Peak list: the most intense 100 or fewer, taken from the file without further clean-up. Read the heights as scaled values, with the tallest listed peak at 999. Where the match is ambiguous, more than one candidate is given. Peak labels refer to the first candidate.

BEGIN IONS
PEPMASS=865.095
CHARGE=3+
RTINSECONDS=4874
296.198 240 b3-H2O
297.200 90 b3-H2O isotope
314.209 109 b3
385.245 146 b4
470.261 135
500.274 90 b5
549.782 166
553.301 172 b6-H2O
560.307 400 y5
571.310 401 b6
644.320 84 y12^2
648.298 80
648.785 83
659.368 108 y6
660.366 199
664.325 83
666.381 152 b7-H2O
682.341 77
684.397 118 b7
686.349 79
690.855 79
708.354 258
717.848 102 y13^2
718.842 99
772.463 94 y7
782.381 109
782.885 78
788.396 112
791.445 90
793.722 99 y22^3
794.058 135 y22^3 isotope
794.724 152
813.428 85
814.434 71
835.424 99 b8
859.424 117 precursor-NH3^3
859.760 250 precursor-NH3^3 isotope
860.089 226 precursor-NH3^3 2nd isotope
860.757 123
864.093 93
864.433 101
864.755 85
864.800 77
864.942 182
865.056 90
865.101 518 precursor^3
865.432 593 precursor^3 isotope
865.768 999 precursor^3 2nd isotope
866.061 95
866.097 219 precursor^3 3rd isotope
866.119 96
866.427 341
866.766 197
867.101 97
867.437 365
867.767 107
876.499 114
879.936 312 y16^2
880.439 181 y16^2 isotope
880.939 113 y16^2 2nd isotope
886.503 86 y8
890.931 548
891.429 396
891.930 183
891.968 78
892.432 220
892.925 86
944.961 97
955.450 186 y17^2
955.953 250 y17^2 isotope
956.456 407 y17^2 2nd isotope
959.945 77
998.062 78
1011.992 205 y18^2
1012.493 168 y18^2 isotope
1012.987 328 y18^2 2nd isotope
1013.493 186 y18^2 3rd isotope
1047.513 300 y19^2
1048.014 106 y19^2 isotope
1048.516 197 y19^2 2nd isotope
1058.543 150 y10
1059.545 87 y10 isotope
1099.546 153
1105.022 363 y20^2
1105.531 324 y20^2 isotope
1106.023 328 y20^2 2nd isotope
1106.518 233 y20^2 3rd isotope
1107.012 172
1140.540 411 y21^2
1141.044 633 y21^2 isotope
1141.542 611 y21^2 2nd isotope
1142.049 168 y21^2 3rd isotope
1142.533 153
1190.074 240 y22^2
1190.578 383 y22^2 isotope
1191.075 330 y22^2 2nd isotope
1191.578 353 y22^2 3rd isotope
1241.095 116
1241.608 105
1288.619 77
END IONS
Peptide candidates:
1. LTVADALEPVQFNDGDNIVVQGEK + a sodium ion in place of a proton (+21.982 Da) (site open) [0.90]
Precursor neutral mass: 2592.263 Da

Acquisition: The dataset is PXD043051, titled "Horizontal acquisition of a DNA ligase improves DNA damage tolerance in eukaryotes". The sample was taken from Adineta vaga. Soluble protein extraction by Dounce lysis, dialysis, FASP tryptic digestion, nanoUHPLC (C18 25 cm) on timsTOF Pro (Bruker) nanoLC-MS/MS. Recorded for this sample: material: whole animal soluble protein extract. Proteins were subjected to digestion with trypsin. The experiment used timsTOF Pro as its mass spectrometer.